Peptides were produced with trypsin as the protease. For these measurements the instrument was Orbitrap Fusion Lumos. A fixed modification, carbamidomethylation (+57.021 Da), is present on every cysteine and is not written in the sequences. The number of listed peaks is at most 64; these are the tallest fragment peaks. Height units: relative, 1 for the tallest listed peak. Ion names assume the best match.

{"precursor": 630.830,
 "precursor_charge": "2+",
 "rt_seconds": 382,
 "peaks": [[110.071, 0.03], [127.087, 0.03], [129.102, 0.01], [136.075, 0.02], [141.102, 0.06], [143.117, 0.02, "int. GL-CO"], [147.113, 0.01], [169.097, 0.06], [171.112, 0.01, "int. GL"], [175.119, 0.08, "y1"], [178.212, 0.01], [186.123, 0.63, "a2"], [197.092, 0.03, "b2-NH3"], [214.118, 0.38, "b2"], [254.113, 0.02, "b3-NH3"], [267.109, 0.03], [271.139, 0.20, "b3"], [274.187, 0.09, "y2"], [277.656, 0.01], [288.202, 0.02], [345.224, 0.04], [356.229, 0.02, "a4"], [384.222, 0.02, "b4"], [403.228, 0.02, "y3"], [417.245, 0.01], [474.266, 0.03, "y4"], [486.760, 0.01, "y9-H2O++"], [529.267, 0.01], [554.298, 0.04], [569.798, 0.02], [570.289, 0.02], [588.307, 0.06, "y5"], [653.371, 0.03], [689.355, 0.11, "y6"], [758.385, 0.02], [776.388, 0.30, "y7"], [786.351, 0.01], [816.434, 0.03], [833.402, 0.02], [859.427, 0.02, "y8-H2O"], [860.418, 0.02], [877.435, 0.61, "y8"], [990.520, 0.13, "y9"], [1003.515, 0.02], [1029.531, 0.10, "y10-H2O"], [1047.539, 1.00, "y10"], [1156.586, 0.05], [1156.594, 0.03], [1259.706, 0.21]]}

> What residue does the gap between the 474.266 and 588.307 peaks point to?
A difference of 114.041 is observed; it matches asparagine (N), residue mass 114.043.

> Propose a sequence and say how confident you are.
NVGLTSTNAEVR - 99%

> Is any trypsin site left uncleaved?
No missed cleavages.

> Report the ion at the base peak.
The ion y10 gives the peak at m/z 1047.539; it corresponds to the last 10 residues (GLTSTNAEVR), charge 1+.

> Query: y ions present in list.
y1, y2, y3, y4, y5, y6, y7, y8, y9 and y10.

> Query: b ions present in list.
b2, b3 and b4.